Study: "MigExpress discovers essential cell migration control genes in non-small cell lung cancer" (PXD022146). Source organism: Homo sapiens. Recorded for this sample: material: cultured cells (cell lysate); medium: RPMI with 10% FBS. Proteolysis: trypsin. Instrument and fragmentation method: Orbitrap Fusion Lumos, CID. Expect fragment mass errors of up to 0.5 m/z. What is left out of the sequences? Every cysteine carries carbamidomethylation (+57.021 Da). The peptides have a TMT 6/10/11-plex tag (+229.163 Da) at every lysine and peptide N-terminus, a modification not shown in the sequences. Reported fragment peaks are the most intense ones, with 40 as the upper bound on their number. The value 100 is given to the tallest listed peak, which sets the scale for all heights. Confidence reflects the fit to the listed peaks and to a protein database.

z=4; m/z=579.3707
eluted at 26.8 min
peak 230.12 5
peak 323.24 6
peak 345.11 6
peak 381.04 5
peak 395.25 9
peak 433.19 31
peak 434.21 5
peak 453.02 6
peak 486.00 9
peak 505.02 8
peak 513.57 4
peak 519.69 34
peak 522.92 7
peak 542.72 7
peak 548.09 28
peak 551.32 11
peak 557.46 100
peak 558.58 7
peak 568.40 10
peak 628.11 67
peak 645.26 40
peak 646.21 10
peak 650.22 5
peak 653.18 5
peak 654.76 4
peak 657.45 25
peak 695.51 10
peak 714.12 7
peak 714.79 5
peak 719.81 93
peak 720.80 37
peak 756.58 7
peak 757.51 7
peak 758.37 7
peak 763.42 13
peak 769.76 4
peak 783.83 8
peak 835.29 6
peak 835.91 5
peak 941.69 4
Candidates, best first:
1. DSKPIKVTLPDGK 0.99
Modified residues: only the fixed ones
Elemental formula: C94[13C]16H188N20[15N]4O28
Precursor mass error: +4.1 ppm
Explained intensity: 60%
Bond coverage: 8 of 12
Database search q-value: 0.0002
Species: Homo sapiens
Precursor neutral mass: 2313.454 Da
Peaks accounted for:
b9³⁺ 557.46
b11³⁺ 628.11
y4 645.26
b8³⁺ 519.69
y2 433.19
y3 548.09
y12³⁺ 657.45
y10²⁺ 763.42
y4+i 646.21
b3²⁺ 395.25
b7³⁺ 486.00
y5 758.37
b1 345.11
y4²⁺ 323.24
y9²⁺ 714.79
y2+i 434.21
b11²⁺ 941.69